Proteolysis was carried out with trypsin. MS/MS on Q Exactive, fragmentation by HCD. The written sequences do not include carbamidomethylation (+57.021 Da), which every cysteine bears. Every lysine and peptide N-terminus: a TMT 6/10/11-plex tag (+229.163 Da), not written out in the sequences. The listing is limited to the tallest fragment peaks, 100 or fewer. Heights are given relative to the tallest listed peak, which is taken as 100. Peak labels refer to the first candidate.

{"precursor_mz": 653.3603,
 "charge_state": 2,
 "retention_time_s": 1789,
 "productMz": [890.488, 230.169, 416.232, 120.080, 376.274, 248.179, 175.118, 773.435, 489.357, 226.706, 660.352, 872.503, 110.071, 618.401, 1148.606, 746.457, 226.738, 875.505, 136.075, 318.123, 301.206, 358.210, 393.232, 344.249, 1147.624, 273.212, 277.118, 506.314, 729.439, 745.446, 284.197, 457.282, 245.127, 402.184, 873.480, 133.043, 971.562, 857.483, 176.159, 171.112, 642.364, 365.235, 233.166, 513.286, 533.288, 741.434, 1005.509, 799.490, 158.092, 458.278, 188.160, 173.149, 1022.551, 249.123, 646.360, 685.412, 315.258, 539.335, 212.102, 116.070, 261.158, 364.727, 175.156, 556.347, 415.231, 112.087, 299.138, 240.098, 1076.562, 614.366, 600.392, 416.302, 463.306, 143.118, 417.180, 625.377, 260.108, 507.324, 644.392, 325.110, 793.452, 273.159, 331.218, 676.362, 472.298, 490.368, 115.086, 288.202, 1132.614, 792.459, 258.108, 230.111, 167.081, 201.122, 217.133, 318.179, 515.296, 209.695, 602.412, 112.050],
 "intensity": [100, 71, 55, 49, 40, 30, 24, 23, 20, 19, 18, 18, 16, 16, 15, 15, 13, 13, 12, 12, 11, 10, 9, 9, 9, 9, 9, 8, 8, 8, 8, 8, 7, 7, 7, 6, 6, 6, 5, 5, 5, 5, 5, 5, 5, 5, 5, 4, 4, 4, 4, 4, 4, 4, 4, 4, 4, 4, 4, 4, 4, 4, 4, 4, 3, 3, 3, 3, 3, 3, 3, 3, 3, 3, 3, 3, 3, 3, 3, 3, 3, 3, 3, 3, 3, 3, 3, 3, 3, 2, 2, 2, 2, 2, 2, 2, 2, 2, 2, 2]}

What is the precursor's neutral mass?
Take the m/z, subtract 1.00728, multiply what remains by 2, and you get 1304.706 Da.

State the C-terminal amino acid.
Arginine, R.

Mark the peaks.
890.488 -> y7, 230.169 -> intact tag, 416.232 -> b2, 120.080 -> F immonium, 175.118 -> y1, 773.435 -> b5, 660.352 -> b4, 872.503 -> b6, 318.123 -> y2-NH3, 301.206 -> b1, 358.210 -> int. PFL, 273.212 -> a1, 745.446 -> a5, 457.282 -> int. PFLV, 133.043 -> C(cam) immonium, 513.286 -> b3, 533.288 -> y4, 1005.509 -> y8, 158.092 -> y1-NH3, 458.278 -> int. PFLV+i, 556.347 -> int. PFLVV, 112.087 -> R-NH3 immonium

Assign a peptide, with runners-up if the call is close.
ADPFLVVCR [near certain, 99%]

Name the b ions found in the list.
b1, b2, b3, b4, b5 and b6.

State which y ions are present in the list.
y1, y4, y7 and y8.

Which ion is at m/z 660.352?
m/z 660.352: b4, the first 4 residues (ADPF), charge 1+.